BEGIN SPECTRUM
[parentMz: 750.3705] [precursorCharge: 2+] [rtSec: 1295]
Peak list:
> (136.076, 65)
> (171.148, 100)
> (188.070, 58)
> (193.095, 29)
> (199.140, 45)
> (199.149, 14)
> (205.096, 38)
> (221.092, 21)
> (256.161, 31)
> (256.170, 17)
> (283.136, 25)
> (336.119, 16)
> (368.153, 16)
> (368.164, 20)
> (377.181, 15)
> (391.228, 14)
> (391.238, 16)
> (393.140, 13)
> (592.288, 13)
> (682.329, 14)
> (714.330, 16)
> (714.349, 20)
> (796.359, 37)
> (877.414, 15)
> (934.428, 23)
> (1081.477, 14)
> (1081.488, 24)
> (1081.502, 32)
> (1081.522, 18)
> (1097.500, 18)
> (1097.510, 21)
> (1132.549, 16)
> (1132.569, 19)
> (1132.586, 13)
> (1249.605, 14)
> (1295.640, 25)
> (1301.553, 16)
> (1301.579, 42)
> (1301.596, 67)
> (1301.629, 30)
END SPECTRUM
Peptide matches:
- VVGYGDLNGKEYW [0.99]
PTMs: none
Elemental formula: C70H98N16O21
Calculated monoisotopic mass: 1498.7092 Da
Precursor error: +11.5 ppm
Intensity explained: 51%
Bond coverage: 7 of 12
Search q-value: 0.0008
Taxon: Homo sapiens
Order taken from the database: G5-L7, G9-E11
Fragment ions: 205.096 = y1 +W, 368.164 = y2 +Y, 682.329 = y5 +GKE, 796.359 = y6 +N, 1081.488 = y9 +GDL, 1301.579 = y11 +GY, 199.140 = b2 +VV, 256.170 = b3 +G, 1132.569 = b11, 1295.640 = b12 +Y, 171.148 = a2, 193.095 = internal-GY-28, 221.092 = internal-GY, 336.119 = internal-YGD, 377.181 = internal-VGYG, 393.140 = internal-GYGD, 136.076 = imm. Y

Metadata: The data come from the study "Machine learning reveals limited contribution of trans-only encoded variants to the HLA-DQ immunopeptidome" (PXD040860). The biological material was derived from Homo sapiens. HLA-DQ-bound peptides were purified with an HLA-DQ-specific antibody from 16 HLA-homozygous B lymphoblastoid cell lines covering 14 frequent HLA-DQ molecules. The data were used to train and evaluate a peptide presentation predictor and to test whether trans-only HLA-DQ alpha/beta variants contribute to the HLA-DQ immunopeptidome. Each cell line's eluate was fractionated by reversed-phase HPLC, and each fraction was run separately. Sample details: run type: fraction series; strain: IHW09061; material: HLA-homozygous B lymphoblastoid cells; medium: RPMI with 15% fetal bovine serum and sodium pyruvate; extract: HLA-DQ-bound peptides (SPVL3 antibody affinity eluate); fraction: RP-HPLC fraction 22. These peptides were analyzed without prior protease digestion. MS used: TripleTOF 5600.